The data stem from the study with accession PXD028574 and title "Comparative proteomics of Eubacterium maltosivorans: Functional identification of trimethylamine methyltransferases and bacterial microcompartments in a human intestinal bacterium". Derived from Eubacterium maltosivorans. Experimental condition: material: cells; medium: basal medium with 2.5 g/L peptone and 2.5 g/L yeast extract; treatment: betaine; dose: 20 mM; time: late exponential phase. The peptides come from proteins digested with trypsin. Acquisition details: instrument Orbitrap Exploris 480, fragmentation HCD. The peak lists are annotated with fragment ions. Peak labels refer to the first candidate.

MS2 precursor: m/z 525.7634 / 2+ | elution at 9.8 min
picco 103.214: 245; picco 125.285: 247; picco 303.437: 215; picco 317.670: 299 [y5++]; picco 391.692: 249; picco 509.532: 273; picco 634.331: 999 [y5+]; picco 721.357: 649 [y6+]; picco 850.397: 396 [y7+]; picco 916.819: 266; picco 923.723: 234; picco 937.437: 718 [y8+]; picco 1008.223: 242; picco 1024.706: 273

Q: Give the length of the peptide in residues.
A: Its length is 9 residues.

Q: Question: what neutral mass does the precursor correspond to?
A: 1049.512 Da. Working: subtract the proton mass 1.00728 from the m/z, then multiply by 2.

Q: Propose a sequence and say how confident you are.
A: LSESPAQYR
Match probability: 99%
Alternatives: n/a

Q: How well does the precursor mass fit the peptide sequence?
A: The calculated value is m/z 525.7644, and the resulting error is -1.8 ppm.

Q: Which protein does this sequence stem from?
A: CoA transferase (CPZ25_000120, A0A4P9C570), residues 365 to 373.

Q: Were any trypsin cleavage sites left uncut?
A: None present.

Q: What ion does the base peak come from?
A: The identity of the m/z 634.331 peak is y5+: the last 5 residues (PAQYR), charge 1+.